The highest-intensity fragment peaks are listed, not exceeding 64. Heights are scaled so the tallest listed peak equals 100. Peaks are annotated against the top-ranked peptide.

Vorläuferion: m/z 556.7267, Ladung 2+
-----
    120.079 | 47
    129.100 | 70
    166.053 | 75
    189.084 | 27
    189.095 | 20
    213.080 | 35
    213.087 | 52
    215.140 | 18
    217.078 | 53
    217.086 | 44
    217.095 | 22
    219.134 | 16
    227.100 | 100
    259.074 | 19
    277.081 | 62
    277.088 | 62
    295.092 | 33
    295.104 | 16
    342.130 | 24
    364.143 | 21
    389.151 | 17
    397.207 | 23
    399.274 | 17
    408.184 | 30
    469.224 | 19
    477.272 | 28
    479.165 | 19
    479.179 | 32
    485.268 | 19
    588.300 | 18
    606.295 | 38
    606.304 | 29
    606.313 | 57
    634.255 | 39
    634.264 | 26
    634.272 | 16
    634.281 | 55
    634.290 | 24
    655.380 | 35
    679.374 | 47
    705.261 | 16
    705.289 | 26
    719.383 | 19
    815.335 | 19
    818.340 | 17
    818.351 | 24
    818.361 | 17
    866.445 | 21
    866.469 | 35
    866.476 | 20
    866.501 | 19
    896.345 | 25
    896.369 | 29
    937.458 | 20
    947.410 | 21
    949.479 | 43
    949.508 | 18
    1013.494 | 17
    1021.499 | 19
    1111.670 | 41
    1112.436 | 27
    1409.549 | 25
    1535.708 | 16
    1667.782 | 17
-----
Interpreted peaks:
y1+ +M[+15.9949]	166.053
y2+ +E	295.092
y3+ +I	408.184
y5+ +PE	634.272
y7+ +FD	896.369
b2+ +SE	217.078
b4+ +FD	479.179
b6+ +PE	705.261
b7+ +I	818.361
b8+ +E	947.410
y2-H2O+	277.088
a2+	189.084
precursor+	1112.436
internal DPE	342.130
imm F	120.079
Possible sequences: {"SEFDPEIEM[+15.9949]": 0.99}
PTMs: oxidation on M9; Intensity explained: 26%; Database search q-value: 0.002; Protein match: Tripartite motif-containing protein 44 (TRIM44, Q96DX7); Neutral mass: 1111.439 Da

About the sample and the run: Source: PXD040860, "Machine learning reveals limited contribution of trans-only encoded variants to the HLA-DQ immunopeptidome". Source organism: Homo sapiens. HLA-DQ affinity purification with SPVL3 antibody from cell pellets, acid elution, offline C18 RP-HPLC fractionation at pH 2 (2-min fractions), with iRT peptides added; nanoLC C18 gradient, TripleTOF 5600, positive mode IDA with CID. Protease digestion: not performed. Instrument: TripleTOF 5600.